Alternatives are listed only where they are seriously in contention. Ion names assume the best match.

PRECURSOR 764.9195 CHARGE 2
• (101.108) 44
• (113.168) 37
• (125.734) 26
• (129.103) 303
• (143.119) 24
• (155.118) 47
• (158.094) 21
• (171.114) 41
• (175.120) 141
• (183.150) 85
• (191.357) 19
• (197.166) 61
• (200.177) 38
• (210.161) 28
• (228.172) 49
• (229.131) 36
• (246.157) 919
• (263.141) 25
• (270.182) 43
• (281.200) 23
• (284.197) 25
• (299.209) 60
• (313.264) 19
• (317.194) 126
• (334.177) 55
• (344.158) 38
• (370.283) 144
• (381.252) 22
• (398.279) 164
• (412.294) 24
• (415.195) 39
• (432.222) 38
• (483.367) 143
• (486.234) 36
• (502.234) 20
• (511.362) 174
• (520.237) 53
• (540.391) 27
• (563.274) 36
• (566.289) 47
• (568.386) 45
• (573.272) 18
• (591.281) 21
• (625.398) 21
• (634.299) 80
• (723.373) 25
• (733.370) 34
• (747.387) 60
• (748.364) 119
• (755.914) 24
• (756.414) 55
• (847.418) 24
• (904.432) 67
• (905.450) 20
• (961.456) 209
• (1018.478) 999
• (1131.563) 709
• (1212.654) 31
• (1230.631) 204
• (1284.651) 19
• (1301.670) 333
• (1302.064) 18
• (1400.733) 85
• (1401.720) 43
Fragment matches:
ion	m/z
y1	175.120
y2	246.157
y3	317.194
y4	432.222
y6	634.299
y7	733.370
y8	847.418
y9	904.432
y10	961.456
y11	1018.478
y12	1131.563
y12^2	566.289
y13	1230.631
y14	1301.670
y15	1400.733
b2	228.172
b3	299.209
b4	398.279
b5	511.362
b6	568.386
b13	1212.654
y1-NH3	158.094
y2-NH3	229.131
y4-NH3	415.195
y14-NH3	1284.651
b2-H2O	210.161
b3-H2O	281.200
b4-NH3	381.252
a1	101.108
a2	200.177
a4	370.283
a5	483.367
a6	540.391
precursor-H2O^2	755.914
precursor-NH3^2	756.414
internal VA-CO	143.119
internal VA	171.114
internal VAV	270.182
internal AVL	284.197
Rank 1: KVAVLGGGNVAMDAAR - tentative, 50%; or KVAVIGGGNVAMDAAR - tentative, 50%
The I/L forms fit the peaks equally well.
Measured neutral mass: 1527.824 Da

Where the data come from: The biological material was derived from Desulfofundulus sp. TPOSR. Experimental condition: strain: TPOSR (DSM 110707); genome: GCF_011393055.1; material: cells; treatment: lactate (20 mM) as electron donor; time: mid-exponential phase. The digestion used trypsin. The instrument in this experiment was Orbitrap Exploris 480; ions were fragmented by HCD.